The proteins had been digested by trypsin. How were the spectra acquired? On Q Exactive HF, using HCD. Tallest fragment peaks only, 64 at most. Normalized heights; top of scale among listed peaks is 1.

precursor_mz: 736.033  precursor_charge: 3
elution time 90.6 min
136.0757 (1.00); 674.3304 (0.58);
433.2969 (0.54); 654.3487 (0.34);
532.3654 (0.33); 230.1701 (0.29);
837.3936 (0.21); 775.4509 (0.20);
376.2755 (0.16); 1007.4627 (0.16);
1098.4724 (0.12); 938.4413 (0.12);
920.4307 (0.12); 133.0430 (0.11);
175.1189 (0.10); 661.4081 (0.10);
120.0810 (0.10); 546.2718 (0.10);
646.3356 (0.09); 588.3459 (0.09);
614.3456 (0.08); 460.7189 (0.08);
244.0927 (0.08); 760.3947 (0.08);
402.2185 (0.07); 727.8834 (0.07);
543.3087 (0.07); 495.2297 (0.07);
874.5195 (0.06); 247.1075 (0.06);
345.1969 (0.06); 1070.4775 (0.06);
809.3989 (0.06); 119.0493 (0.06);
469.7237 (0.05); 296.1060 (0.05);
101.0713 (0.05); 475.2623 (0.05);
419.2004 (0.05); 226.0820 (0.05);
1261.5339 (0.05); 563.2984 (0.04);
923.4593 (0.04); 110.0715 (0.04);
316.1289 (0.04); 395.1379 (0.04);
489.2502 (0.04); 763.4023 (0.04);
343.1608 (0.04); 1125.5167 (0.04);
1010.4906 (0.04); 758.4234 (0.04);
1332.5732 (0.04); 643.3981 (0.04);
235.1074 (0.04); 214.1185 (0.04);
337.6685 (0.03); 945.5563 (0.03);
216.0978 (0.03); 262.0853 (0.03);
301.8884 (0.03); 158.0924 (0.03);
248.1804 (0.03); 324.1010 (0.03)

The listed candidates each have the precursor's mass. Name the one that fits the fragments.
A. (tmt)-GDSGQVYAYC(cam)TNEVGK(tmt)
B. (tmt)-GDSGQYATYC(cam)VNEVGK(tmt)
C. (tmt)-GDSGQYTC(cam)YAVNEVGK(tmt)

C, i.e. (tmt)-GDSGQYTC(cam)YAVNEVGK(tmt).

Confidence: near certain, 99%
Fragment annotation:
y1 +K(tmt)	376.2755
y2 +G	433.2969
y3 +V	532.3654
y4 +E	661.4081
y5 +N	775.4509
y6 +V	874.5195
y7 +A	945.5563
b2 +(tmt)-GD	402.2185
b3 +S	489.2502
b4 +G	546.2718
b5 +Q	674.3304
b6 +Y	837.3936
b7 +T	938.4413
b8 +C(cam)	1098.4724
b9 +Y	1261.5339
b10 +A	1332.5732
y4-H2O	643.3981
y5-NH3	758.4234
b7-H2O	920.4307
a5	646.3356
a6	809.3989
a8	1070.4775
int(VN)	214.1185
int(NE-CO)	216.0978
int(NE-H2O)	226.0820
int(YA)	235.1074
int(NE)	244.0927
int(TC(cam))	262.0853
int(C(cam)Y-CO)	296.1060
int(C(cam)Y)	324.1010
int(VNE)	343.1608
int(C(cam)YA)	395.1379
immonium Q	101.0713
immonium C(cam)	133.0430
immonium Y	136.0757
tag ion	230.1701